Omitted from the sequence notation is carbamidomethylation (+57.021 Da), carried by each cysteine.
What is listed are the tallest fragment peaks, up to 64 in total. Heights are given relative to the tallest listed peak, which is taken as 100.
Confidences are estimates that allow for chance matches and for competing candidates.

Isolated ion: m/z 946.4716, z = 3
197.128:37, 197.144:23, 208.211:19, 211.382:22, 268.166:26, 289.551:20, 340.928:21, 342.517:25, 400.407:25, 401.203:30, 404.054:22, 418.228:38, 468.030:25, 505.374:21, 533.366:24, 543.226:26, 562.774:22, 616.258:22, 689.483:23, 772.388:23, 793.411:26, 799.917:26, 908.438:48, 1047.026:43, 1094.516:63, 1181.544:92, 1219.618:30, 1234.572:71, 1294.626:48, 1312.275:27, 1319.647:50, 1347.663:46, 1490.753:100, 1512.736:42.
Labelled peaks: internal PV at 197.128, b3-H2O at 268.166, b4 at 401.203, y4 at 418.228, y7 at 793.411, y8 at 908.438, y18++ at 1047.026, y9 at 1094.516, y10 at 1181.544, b11 at 1234.572, y11 at 1294.626, b12 at 1347.663, y13 at 1490.753
Candidates, best first: {"ATLDWGTPLEQLPVLSWDEFVAEAK with a sodium ion in place of a proton (+21.982 Da) (unlocalised)": "40%"}
Observed mass: 2836.393 Da

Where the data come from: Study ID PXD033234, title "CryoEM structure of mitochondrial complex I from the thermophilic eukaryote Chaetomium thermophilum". The sample was sourced from Thermochaetoides thermophila. Experimental condition: material: purified mitochondrial complex I. The digesting enzyme was trypsin. The measurements used Orbitrap Fusion Lumos as the mass spectrometer and HCD for fragmentation.